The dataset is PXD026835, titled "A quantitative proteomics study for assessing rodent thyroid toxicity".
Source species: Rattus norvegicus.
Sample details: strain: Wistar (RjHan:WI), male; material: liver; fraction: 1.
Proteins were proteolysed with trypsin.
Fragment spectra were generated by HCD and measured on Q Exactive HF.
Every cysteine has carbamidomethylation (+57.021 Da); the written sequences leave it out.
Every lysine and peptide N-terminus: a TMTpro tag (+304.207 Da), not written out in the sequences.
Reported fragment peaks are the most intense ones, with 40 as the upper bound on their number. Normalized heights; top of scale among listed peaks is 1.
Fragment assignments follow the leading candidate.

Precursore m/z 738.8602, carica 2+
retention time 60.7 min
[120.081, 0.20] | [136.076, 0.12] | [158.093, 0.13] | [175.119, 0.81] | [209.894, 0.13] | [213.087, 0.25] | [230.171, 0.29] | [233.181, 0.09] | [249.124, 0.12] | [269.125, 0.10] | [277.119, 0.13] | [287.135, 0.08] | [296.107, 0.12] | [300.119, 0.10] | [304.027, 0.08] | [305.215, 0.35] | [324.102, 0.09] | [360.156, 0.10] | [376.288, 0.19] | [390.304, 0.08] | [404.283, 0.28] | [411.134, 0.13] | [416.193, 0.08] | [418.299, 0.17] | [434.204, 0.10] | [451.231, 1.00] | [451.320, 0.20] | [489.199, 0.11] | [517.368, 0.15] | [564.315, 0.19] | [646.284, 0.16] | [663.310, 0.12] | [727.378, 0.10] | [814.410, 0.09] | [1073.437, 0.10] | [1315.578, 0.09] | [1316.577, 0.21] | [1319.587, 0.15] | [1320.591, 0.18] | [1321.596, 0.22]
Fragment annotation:
y1: 175.119
y3: 451.231
y5: 663.310
y8: 1073.437
b1: 404.283
b2: 564.315
b3: 727.378
b4: 814.410
y1-NH3: 158.093
y2-NH3: 287.135
y3-NH3: 434.204
y5-NH3: 646.284
a1: 376.288
internal PD: 213.087
internal FE-CO: 249.124
internal FE: 277.119
internal CY-CO: 296.107
internal SPD: 300.119
internal CY: 324.102
internal PDF: 360.156
internal CYS: 411.134
internal PDFE: 489.199
Imm-F: 120.081
Imm-Y: 136.076
cleaved tag: 305.215
Best match: VCYSPDFER - 99%
Theoretical neutral mass: 1475.7040 Da
Precursor mass error: +1.3 ppm
Share of listed intensity explained: 70%
Bond coverage: 6 of 8
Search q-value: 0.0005
Measured neutral mass: 1475.706 Da
Specificity: one end was not made by the enzyme
Stretches of unproven order: P5-D6, F7-E8